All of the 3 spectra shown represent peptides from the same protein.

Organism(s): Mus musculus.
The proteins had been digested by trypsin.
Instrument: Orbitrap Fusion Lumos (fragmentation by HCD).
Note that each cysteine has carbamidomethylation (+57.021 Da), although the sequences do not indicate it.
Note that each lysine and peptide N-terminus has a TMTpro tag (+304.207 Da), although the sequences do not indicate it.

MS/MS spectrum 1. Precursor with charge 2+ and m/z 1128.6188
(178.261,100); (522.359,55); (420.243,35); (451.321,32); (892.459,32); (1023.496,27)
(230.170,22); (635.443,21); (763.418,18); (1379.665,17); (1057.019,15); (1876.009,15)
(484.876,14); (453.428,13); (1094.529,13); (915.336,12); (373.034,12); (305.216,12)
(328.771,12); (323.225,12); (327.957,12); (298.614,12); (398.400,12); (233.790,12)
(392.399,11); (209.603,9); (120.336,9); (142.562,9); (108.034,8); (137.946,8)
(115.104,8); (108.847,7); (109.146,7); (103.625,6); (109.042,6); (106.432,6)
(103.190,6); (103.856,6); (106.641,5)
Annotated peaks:
m/z 451.321: y(1) +K
m/z 522.359: y(2) +A
m/z 635.443: y(3) +I
m/z 420.243: b(1) +N(deam)
m/z 763.418: b(4) +LTE
m/z 892.459: b(5) +E
m/z 1023.496: b(6) +M
m/z 1094.529: b(7) +A
m/z 1379.665: b(10) +GLD
m/z 305.216: intact tag
Ranking:
#1 N(deam)LTEEMAGLDEIIAK: very high

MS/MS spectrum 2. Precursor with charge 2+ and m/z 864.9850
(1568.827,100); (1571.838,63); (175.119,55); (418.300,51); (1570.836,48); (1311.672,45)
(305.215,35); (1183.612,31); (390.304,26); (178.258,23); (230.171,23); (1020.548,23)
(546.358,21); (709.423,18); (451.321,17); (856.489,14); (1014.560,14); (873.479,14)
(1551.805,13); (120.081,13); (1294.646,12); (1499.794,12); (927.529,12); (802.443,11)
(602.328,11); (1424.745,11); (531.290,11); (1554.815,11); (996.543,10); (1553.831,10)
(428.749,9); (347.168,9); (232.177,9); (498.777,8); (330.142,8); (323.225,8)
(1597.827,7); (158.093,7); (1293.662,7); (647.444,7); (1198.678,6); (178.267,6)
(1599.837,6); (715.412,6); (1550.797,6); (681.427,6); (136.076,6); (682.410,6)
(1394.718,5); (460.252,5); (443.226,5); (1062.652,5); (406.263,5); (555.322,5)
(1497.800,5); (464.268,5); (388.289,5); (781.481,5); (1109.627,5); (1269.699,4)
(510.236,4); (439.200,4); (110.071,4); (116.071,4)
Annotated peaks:
m/z 175.119: y(1) +R
m/z 347.168: y(3) +GD
m/z 460.252: y(4) +I
m/z 531.290: y(5) +A
m/z 602.328: y(6) +A
m/z 715.412: y(7) +I
m/z 802.443: y(8) +S
m/z 873.479: y(9) +A
m/z 1020.548: y(10) +F
m/z 1183.612: y(11) +Y
m/z 1311.672: y(12) +Q
m/z 418.300: b(1) +I
m/z 546.358: b(2) +Q
m/z 709.423: b(3) +Y
m/z 856.489: b(4) +F
m/z 927.529: b(5) +A
m/z 1014.560: b(6) +S
m/z 1198.678: b(8) +IA
m/z 158.093: y(1)-NH3
m/z 330.142: y(3)-NH3
m/z 443.226: y(4)-NH3
m/z 1293.662: y(12)-H2O
m/z 1294.646: y(12)-NH3
m/z 996.543: b(6)-H2O
m/z 1109.627: b(7)-H2O
m/z 390.304: a(1)
m/z 681.427: a(3)
m/z 439.200: internal-QYF
m/z 510.236: internal-QYFA
m/z 120.081: immonium F
m/z 136.076: immonium Y
m/z 305.215: intact tag
Ranking:
#1 IQYFASIAAIGDR: very high

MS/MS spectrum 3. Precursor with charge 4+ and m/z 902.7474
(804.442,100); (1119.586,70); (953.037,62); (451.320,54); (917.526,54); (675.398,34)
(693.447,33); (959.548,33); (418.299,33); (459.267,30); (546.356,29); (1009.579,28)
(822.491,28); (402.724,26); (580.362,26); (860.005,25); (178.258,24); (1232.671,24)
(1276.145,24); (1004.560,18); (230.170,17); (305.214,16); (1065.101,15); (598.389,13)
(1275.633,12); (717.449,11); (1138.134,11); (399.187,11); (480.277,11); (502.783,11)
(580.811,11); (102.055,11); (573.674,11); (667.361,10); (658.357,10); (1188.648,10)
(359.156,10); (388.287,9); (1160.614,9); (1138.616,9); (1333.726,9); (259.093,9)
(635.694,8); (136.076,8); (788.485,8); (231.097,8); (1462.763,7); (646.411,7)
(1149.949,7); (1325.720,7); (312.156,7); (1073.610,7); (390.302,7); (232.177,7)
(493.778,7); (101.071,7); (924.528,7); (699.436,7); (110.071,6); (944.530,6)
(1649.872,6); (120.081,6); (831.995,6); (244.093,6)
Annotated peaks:
m/z 451.320: y(1) +K
m/z 580.362: y(2) +E
m/z 693.447: y(3) +L
m/z 822.491: y(4) +E
m/z 959.548: y(5) +H
m/z 480.277: y(5)²⁺
m/z 860.005: y(10)²⁺
m/z 573.674: y(10)³⁺
m/z 924.528: y(11)²⁺ +E
m/z 953.037: y(12)²⁺ +G
m/z 635.694: y(12)³⁺
m/z 1009.579: y(13)²⁺ +L
m/z 1073.610: y(14)²⁺ +Q
m/z 1138.134: y(15)²⁺ +E
m/z 1188.648: y(16)²⁺ +T
m/z 418.299: b(1) +L
m/z 546.356: b(2) +Q
m/z 675.398: b(3) +E
m/z 804.442: b(4) +E
m/z 917.526: b(5) +I
m/z 1004.560: b(6) +S
m/z 1119.586: b(7) +D
m/z 1232.671: b(8) +L
m/z 1333.726: b(9) +T
m/z 1462.763: b(10) +E
m/z 944.530: y(12)-NH3²⁺
m/z 1065.101: y(14)-NH3²⁺
m/z 390.302: a(1)
m/z 231.097: internal-TE
m/z 244.093: internal-GEG
m/z 259.093: internal-EE
m/z 359.156: internal-TEQ
m/z 101.071: immonium Q
m/z 102.055: immonium E
m/z 110.071: immonium H
m/z 305.214: intact tag
Ranking:
#1 LQEEISDLTEQLGEGGKNVHELEK: very high

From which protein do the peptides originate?
Myosin-6 (Myh6, Q02566).